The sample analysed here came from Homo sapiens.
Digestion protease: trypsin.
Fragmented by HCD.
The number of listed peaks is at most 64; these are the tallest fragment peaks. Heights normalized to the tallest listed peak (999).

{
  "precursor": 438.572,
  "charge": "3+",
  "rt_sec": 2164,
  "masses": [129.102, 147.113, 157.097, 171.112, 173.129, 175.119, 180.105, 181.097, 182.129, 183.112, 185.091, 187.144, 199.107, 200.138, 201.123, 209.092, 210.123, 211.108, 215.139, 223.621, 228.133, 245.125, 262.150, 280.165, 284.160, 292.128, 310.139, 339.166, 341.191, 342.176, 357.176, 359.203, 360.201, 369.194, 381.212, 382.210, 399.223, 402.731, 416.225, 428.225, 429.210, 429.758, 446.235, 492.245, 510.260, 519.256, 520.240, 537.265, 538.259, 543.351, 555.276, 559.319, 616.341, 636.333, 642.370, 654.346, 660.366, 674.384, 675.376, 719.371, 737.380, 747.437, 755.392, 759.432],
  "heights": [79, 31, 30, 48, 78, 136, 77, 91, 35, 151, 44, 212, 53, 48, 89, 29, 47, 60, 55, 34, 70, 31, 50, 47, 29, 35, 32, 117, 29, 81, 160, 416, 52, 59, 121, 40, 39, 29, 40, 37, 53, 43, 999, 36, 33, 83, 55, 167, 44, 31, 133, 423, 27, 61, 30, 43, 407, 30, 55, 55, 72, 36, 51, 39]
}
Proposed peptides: {"QVEPTVTISPSR": "99%"}
Mods: none | Theoretical neutral mass: 1312.6987 Da | Intensity explained: 80% | Cleavages seen: 9 of 11 | Observed mass: 1312.694 Da | Stretches of unproven order: Q1-V2, P4-T5
Assigned peaks: [(157.097, "int(SP-CO)"), (171.112, "int(PT-CO)"), (173.129, "int(TV-CO)"), (175.119, "y1"), (180.105, "y3 2+"), (181.097, "int(PT-H2O)"), (183.112, "int(TV-H2O)"), (185.091, "int(SP)"), (187.144, "int(TI-CO)"), (199.107, "int(PT)"), (200.138, "a2"), (201.123, "int(TV)"), (210.123, "b2-H2O"), (211.108, "b2-NH3"), (215.139, "int(TI)"), (223.621, "y4 2+"), (228.133, "b2"), (245.125, "y2-NH3"), (262.150, "y2"), (280.165, "y5 2+"), (339.166, "b3-H2O"), (341.191, "y3-H2O"), (342.176, "y3-NH3"), (357.176, "b3"), (359.203, "y3"), (399.223, "int(PTVT)"), (428.225, "y4-H2O"), (429.210, "y4-NH3"), (446.235, "y4"), (537.265, "b5-H2O"), (555.276, "b5"), (559.319, "y5"), (636.333, "b6-H2O"), (654.346, "b6"), (660.366, "y6"), (737.380, "b7-H2O"), (755.392, "b7"), (759.432, "y7")]